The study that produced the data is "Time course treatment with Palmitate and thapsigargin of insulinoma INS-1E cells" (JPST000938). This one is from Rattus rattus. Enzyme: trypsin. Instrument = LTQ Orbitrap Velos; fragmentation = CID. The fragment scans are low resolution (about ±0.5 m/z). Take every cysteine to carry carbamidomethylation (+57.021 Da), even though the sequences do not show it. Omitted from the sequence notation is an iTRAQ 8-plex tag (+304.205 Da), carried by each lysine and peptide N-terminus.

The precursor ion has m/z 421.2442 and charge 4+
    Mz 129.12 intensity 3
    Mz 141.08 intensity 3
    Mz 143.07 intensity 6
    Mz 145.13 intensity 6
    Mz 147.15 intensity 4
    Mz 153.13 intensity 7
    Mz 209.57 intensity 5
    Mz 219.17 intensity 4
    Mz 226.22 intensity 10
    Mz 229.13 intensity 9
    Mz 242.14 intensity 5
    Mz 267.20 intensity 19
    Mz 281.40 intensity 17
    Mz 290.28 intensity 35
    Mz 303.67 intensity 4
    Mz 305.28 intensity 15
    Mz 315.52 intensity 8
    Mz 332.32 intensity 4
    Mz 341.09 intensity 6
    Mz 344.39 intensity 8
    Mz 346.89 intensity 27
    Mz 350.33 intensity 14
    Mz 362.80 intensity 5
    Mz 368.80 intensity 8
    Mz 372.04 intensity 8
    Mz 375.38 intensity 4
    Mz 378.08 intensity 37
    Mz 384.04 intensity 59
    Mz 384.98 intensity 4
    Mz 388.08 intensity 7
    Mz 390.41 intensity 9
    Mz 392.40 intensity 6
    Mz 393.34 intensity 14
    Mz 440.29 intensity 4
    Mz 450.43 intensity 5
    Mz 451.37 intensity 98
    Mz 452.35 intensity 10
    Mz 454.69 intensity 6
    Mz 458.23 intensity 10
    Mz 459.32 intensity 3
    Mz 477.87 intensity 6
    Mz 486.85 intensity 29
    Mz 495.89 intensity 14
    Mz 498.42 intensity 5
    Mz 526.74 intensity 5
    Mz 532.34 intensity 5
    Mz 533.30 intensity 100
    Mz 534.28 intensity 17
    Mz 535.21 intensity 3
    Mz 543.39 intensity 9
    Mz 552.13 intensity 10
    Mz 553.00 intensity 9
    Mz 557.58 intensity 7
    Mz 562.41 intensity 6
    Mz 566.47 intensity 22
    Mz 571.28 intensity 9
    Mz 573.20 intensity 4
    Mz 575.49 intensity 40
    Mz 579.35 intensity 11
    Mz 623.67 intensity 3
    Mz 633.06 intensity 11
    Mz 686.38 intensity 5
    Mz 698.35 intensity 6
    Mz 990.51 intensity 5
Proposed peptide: LDPGSSELQK, probability 99%
Modifications: only the fixed ones
Observed mass: 1680.948 Da
Assigned peaks:
    Mz 129.12 intensity 3 annotation ?
    Mz 141.08 intensity 3 annotation ?
    Mz 143.07 intensity 6 annotation ?
    Mz 145.13 intensity 6 annotation ?
    Mz 147.15 intensity 4 annotation ?
    Mz 153.13 intensity 7 annotation ?
    Mz 209.57 intensity 5 annotation ?
    Mz 219.17 intensity 4 annotation ?
    Mz 226.22 intensity 10 annotation y_1++
    Mz 229.13 intensity 9 annotation ?
    Mz 242.14 intensity 5 annotation ?
    Mz 267.20 intensity 19 annotation b_2++
    Mz 281.40 intensity 17 annotation ?
    Mz 290.28 intensity 35 annotation y_2++
    Mz 303.67 intensity 4 annotation ?
    Mz 305.28 intensity 15 annotation ?
    Mz 315.52 intensity 8 annotation ?
    Mz 332.32 intensity 4 annotation ?
    Mz 341.09 intensity 6 annotation ?
    Mz 344.39 intensity 8 annotation ?
    Mz 346.89 intensity 27 annotation y_3++
    Mz 350.33 intensity 14 annotation ?
    Mz 362.80 intensity 5 annotation ?
    Mz 368.80 intensity 8 annotation ?
    Mz 372.04 intensity 8 annotation ?
    Mz 375.38 intensity 4 annotation ?
    Mz 378.08 intensity 37 annotation ?
    Mz 384.04 intensity 59 annotation ?
    Mz 384.98 intensity 4 annotation ?
    Mz 388.08 intensity 7 annotation ?
    Mz 390.41 intensity 9 annotation a_1
    Mz 392.40 intensity 6 annotation ?
    Mz 393.34 intensity 14 annotation ?
    Mz 440.29 intensity 4 annotation ?
    Mz 450.43 intensity 5 annotation ?
    Mz 451.37 intensity 98 annotation y_1
    Mz 452.35 intensity 10 annotation y_1 isotope
    Mz 454.69 intensity 6 annotation y_5++
    Mz 458.23 intensity 10 annotation ?
    Mz 459.32 intensity 3 annotation ?
    Mz 477.87 intensity 6 annotation ?
    Mz 486.85 intensity 29 annotation b_7-H2O++
    Mz 495.89 intensity 14 annotation b_7++
    Mz 498.42 intensity 5 annotation y_6++
    Mz 526.74 intensity 5 annotation y_7++
    Mz 532.34 intensity 5 annotation ?
    Mz 533.30 intensity 100 annotation b_2
    Mz 534.28 intensity 17 annotation b_2 isotope
    Mz 535.21 intensity 3 annotation ?
    Mz 543.39 intensity 9 annotation b_8-H2O++
    Mz 552.13 intensity 10 annotation b_8++
    Mz 553.00 intensity 9 annotation ?
    Mz 557.58 intensity 7 annotation ?
    Mz 562.41 intensity 6 annotation y_2-NH3
    Mz 566.47 intensity 22 annotation y_8-H2O++
    Mz 571.28 intensity 9 annotation ?
    Mz 573.20 intensity 4 annotation ?
    Mz 575.49 intensity 40 annotation y_8++
    Mz 579.35 intensity 11 annotation y_2
    Mz 623.67 intensity 3 annotation ?
    Mz 633.06 intensity 11 annotation y_9++
    Mz 686.38 intensity 5 annotation ?
    Mz 698.35 intensity 6 annotation ?
    Mz 990.51 intensity 5 annotation b_7